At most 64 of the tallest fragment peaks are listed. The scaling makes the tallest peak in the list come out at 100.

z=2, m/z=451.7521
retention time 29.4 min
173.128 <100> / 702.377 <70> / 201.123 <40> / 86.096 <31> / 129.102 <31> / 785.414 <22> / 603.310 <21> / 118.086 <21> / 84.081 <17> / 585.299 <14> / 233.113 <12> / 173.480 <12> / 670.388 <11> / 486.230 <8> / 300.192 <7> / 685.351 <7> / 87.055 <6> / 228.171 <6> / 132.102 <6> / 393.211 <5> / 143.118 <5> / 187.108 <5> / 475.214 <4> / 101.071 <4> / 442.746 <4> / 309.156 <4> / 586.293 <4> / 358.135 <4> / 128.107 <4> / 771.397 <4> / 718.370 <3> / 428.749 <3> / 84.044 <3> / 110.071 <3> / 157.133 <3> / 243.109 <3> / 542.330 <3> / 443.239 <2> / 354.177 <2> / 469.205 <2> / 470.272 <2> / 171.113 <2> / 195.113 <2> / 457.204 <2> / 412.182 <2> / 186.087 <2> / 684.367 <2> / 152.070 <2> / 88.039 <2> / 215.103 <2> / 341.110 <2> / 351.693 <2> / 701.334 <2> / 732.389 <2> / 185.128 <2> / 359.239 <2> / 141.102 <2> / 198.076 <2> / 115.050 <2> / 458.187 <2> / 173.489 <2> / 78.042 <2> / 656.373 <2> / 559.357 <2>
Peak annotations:
m/z 118.086: y1+ +V
m/z 233.113: y2+ +D
m/z 475.214: y5+ +GGQ
m/z 603.310: y6+ +K
m/z 702.377: y7+ +V
m/z 351.693: y7++
m/z 201.123: b2+ +SL
m/z 300.192: b3+ +V
m/z 542.330: b6+ +KGG
m/z 670.388: b7+ +Q
m/z 785.414: b8+ +D
m/z 393.211: b8++
m/z 215.103: y2-H2O+
m/z 457.204: y5-H2O+
m/z 458.187: y5-NH3+
m/z 585.299: y6-H2O+
m/z 684.367: y7-H2O+
m/z 685.351: y7-NH3+
m/z 173.128: a2+
m/z 442.746: p-H2O++
m/z 443.239: p-NH3++
m/z 87.055: int(GG-CO)
m/z 115.050: int(GG)
m/z 186.087: int(GQ)
m/z 228.171: int(VK)
m/z 243.109: int(GGQ)
m/z 358.135: int(GGQD)
m/z 84.044: immonium Q-NH3
m/z 84.081: immonium K-NH3
m/z 86.096: immonium L/I
m/z 88.039: immonium D
m/z 101.071: immonium Q
Peptide call: SLVKGGQDV
Assignment confidence: 0.99
PTMs: none
Formula: C38H67N11O14
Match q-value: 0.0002
Source protein: DNA primase small subunit (PRIM1, P49642)
Residues: 190-198
Neutral mass: 901.490 Da
Order taken from the database: S1-L2

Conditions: Organism of origin: Homo sapiens. The peptides went into the measurement without being digested by a protease. Fragmentation was carried out by HCD, with Orbitrap Fusion as the instrument.